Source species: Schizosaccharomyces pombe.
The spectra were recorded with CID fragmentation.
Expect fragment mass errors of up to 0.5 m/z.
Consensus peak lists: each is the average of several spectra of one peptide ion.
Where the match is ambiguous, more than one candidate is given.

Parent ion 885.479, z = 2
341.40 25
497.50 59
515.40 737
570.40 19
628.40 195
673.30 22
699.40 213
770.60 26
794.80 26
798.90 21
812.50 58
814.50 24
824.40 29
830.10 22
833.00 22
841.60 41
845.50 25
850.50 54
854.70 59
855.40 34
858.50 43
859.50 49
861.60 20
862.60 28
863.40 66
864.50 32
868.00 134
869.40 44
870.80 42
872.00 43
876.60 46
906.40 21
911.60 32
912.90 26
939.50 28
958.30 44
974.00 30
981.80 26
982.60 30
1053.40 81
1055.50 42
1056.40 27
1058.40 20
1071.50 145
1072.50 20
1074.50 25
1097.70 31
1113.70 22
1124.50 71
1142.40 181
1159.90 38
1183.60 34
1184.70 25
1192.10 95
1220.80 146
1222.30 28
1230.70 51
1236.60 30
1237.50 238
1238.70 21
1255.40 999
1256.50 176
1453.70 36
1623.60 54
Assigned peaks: y(5) 515.40, y(6) +I 628.40, y(7) +A 699.40, y(8) +I 812.50, y(9) +V 911.60, y(12) +ATM[+15.9949] 1230.70, b(8) 859.50, b(9) +V 958.30, b(10) +I 1071.50, b(11) +A 1142.40, b(12) +I 1255.40, b(14) +PT 1453.70, b(10)-H2O 1053.40, b(11)-H2O 1124.50, b(12)-H2O 1237.50, prec-H2O++ 876.60, b(10) M+1 1072.50, b(12)-H2O M+1 1238.70, b(12) M+1 1256.50
Shortlist:
  AYFSAATM[+15.9949]VIAIPTGIK	99%
PTMs: oxidation on M8; Cleavages seen: 7 of 16; Protein match: Cytochrome c oxidase subunit 1 (cox1, P07657); Residues: 309-325; Residues whose order the peaks leave open: A1-A5, A6-M8, P13-T14, G15-K17